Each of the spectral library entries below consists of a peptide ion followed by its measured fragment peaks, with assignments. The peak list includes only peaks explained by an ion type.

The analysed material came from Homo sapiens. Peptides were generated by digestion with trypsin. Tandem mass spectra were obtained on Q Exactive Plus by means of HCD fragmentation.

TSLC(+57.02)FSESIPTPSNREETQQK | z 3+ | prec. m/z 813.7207
120.0809 9 Imm-F
129.1027 14 y1-H2O
130.0868 4 y1-NH3
133.0428 20 Imm-C(cam)
147.1128 15 y1
161.0921 15 a2
171.0766 5 b2-H2O
173.1288 9 internal SL-CO
189.0871 25 b2
199.1071 8 internal PT
201.1234 6 internal SL
217.0811 5 internal SE
274.1232 9 internal LC(+57.02)
275.1701 5 y2
280.1115 6 internal C(+57.02)F-CO
284.1602 36 b3-H2O
286.1037 8 internal SES-H2O
302.1704 7 b3
304.1151 4 internal SES
308.1065 7 internal C(+57.02)F
504.2757 5 y4
608.8007 37 y10++
659.3179 16 y11++
698.8458 13 y12-H2O++
707.8469 100 y12++
764.3872 21 y13++
807.8993 17 y14++
872.4268 18 y15++
906.9351 7 y16-H2O++
915.9442 55 y16++
989.4810 42 y17++
1069.4967 26 y18++
1216.5847 20 y10
1414.6804 54 y12
Posterior probability: 99%

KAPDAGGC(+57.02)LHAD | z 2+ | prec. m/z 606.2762
101.1077 7 a1
110.0716 64 Imm-H
182.1286 11 b2-H2O
183.1129 9 b2-NH3
185.0921 15 internal PD-CO
200.1394 28 b2
205.0819 5 y2
209.1047 8 internal HA
213.0867 35 internal PD
251.1497 3 internal LH
284.1236 17 internal APD
342.1403 31 y3
412.2158 4 b4
455.2213 4 y4
497.7053 10 y10-H2O++
504.2391 24 b10++
506.7110 100 y10++
539.7559 7 b11++
542.2253 10 y11++
580.2672 3 b7-NH3
615.2509 5 y5
711.2917 6 y7-H2O
729.2971 24 y7
757.3203 5 b8
800.3342 39 y8
870.4081 17 b9
915.3607 33 y9
994.3898 4 y10-H2O
1012.4128 67 y10
1083.4523 16 y11
Posterior probability: 99%

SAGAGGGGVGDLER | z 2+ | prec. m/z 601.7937
101.0714 17 internal AG-CO
129.0661 8 internal AG
131.0814 35 a2
141.0661 4 b2-H2O
158.0929 5 y1-NH3
159.0765 33 b2
175.1189 59 y1
186.0876 4 internal GAG
216.0976 71 b3
259.1402 8 a4
269.1254 6 b4-H2O
287.1368 6 b4
304.1616 8 y2
326.1488 5 b5-H2O
383.1680 4 b6-H2O
417.2461 13 y3
458.7301 6 y10++
513.7504 12 y12-H2O++
589.2921 58 y5
592.7902 17 parent-H2O++
688.3663 16 y6
745.3871 20 y7
802.4016 36 y8
859.4239 44 y9
916.4448 100 y10
987.4915 14 y11
1044.5078 22 y12
Posterior probability: 99%

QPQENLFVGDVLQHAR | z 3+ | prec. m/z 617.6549
101.0715 14 a1
110.0717 16 Imm-H
120.0809 100 Imm-F
129.1024 51 internal VG-CO
157.0974 16 internal VG
175.1190 25 y1
209.0905 13 b2-NH3
258.1077 13 internal QE
272.1249 10 internal VGD
337.1498 19 b3-NH3
383.2152 16 y3
448.2414 17 y8++
497.7713 10 y9++
511.2730 21 y4
571.3146 10 y10++
624.3586 28 y5
692.3339 17 b6-H2O
693.3232 14 b6-NH3
723.4337 11 y6
838.4488 10 y7
839.4004 18 b7-H2O
895.4722 58 y8
994.5429 20 y9
1110.5182 10 b10-H2O
1141.6084 9 y10
Posterior probability: 99%

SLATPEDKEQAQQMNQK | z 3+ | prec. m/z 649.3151
101.0714 3 Imm-Q
129.1024 11 y1-H2O
130.0863 3 y1-NH3
145.0971 6 internal AT-CO
147.1129 7 y1
173.0928 11 internal AT
173.1285 100 a2
199.1077 5 internal TP
201.1234 54 b2
227.1029 6 internal PE
244.1295 2 internal DK
257.1597 3 y2-H2O
258.1449 5 y2-NH3
272.1605 20 b3
275.1711 4 y2
342.1295 8 internal PED
355.1979 2 b4-H2O
372.1879 2 y3-NH3
373.2097 7 b4
389.2142 9 y3
470.2259 4 internal PEDK
520.2546 9 y4
599.2672 3 internal PEDKE
616.8045 4 y10++
631.2883 4 y5-NH3
674.3191 7 y11++
727.3240 4 internal PEDKEQ
730.3294 2 y12-NH3++
738.8444 4 y12++
776.3679 6 y6
778.8572 10 y13-NH3++
787.3667 55 y13++
829.3806 3 y14-NH3++
837.8915 10 y14++
847.4079 9 y7
864.4008 7 y15-H2O++
873.4108 10 y15++
958.4360 3 y8-NH3
975.4659 6 y8
1104.5081 7 y9
1232.6133 2 y10
1347.6274 4 y11
Posterior probability: 99%